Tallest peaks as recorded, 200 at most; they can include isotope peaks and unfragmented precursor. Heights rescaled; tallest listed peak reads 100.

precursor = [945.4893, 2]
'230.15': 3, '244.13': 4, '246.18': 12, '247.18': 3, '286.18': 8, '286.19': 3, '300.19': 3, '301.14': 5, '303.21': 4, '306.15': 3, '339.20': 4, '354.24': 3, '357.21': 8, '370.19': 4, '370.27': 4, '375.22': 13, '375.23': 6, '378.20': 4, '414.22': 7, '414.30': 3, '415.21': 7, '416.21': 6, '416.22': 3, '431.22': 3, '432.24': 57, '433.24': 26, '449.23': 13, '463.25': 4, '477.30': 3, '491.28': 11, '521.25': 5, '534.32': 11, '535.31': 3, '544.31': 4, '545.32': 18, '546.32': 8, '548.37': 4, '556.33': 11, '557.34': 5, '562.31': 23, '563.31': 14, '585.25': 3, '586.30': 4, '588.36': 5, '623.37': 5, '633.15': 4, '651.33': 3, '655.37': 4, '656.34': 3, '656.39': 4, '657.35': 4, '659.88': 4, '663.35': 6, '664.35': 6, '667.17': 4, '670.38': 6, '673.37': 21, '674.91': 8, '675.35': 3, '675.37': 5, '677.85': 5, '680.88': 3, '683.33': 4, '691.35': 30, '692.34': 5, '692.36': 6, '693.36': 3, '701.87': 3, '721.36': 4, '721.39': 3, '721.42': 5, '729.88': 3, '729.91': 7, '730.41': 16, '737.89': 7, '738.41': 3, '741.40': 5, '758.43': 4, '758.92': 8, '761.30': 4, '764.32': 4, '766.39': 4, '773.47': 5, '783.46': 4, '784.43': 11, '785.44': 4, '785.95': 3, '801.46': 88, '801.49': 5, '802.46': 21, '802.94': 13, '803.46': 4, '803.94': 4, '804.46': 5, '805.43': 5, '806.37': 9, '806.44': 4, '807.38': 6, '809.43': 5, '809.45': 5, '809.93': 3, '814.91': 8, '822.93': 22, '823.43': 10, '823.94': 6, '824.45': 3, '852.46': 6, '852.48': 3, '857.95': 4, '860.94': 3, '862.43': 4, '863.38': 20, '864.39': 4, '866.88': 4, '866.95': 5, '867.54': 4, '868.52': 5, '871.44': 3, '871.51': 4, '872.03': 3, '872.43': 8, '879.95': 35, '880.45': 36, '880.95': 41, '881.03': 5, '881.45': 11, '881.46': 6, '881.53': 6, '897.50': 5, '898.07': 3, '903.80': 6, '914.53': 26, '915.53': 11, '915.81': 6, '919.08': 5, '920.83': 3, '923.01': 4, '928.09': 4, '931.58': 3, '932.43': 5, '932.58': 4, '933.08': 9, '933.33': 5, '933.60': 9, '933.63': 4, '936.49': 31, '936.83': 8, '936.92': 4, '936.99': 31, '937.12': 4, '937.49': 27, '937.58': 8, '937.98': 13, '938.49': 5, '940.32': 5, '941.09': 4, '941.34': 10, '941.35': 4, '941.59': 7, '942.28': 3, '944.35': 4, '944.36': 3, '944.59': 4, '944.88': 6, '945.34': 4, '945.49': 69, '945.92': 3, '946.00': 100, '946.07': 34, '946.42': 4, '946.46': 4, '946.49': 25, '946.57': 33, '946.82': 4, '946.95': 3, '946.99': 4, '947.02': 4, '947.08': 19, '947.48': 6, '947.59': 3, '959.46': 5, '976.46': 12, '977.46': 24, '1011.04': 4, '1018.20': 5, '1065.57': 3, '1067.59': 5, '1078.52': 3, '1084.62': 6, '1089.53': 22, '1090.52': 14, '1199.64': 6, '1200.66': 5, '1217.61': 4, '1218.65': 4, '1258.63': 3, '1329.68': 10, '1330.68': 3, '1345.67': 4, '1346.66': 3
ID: ADVYLEDGLIKQIGENL - 99%
Modifications: none; Molecular formula: C84H136N20O29; Monoisotopic mass: 1888.9782 Da; Error: -7.5 ppm; Intensity explained: 33%; Cleavages seen: 14 of 16; Protein's organism: Homo sapiens
Marked peaks: 801.46: y7, 432.24: y4, 879.95: b16(2+), 936.99: precursor-18(2+), 691.35: b6, 914.53: y8, 562.31: b5, 1089.53: b10, 822.93: b15(2+), 673.37: y6 or b6-18, 863.38: b8, 545.32: y5, 1090.52: b10 iso1, 802.94: y14(2+), 375.22: y3, 449.23: b4, 246.18: y2, 976.46: b9, 784.43: y7-17, 915.53: y8 iso1, 534.32: a5, 806.37: b7, 286.18: b3, 357.21: y3-18, 546.32: y5 iso1, 414.22: y4-18, 729.91: b13(2+), 1084.62: y10, 663.35: a6, 692.34: b6 iso1, 655.37: y6-18, 864.39: b8 iso1, 783.46: y7-18, 544.31: b5-18, 1345.67: b12, 785.44: y7-17 iso1, 1217.61: b11, 431.22: b4-18, 1346.66: b12 iso1

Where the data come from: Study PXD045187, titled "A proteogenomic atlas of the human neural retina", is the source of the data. Sample origin: Homo sapiens. Conditions of this sample: material: neural retina; clinical group: healthy (no visual impairment). The protein sample was treated with chymotrypsin for digestion. Spectra from timsTOF Pro 2. MS2 resolution: low (0.5 m/z tolerance).